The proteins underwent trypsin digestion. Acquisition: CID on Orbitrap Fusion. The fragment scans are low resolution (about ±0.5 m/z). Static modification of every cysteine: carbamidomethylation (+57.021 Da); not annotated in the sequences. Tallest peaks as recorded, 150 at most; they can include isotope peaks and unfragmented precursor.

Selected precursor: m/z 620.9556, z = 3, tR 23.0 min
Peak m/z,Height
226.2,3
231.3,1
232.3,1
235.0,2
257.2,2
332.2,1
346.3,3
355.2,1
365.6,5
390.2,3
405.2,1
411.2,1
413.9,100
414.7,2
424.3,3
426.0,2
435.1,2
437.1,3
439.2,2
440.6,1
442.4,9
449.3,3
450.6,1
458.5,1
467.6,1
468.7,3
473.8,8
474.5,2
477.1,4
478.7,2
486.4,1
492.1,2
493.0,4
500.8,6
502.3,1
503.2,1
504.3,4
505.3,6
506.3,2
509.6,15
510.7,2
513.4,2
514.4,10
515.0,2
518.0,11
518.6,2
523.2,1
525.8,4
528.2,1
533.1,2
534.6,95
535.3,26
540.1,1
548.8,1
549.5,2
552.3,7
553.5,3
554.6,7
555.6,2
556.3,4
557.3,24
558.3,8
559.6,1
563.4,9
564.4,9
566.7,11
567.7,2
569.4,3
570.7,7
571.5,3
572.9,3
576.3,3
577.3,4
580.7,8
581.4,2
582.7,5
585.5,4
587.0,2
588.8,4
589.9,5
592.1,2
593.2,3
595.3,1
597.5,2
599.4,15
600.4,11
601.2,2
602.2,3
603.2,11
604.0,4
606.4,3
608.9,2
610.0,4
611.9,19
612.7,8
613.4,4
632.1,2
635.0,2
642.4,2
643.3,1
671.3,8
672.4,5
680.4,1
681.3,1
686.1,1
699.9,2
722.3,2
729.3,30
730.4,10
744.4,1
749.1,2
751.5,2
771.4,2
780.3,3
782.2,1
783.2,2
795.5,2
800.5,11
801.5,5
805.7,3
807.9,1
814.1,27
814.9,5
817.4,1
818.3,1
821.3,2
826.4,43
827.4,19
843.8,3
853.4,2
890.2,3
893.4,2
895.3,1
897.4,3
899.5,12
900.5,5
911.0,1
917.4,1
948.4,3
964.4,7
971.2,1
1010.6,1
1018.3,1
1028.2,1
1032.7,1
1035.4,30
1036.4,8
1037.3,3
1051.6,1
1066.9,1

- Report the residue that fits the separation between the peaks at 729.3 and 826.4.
  The residue matching the gap of 97.1 is proline (P), residue mass 97.1.

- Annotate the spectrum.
  729.3 [y(6)+], 826.4 [y(7)+ +P], 413.9 [y(7)++], 897.4 [y(8)+ +A], 814.1 [y(14)++], 235.0 [b(2)+ +SM[+15.9949]], 593.2 [b(5)+ +DNE], 722.3 [b(6)+ +E], 964.4 [b(8)+ +NK], 1035.4 [b(9)+ +A], 566.7 [b(10)++ +P], 473.8 [b(8)-H2O++], 509.6 [b(9)-NH3++ or b(9)-H2O++], 730.4 [y(6)+ iso1], 827.4 [y(7)+ iso1], 1036.4 [b(9)+ iso1]

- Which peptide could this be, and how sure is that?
  SM[+15.9949]DNEENKAPPVEEQK, 0.99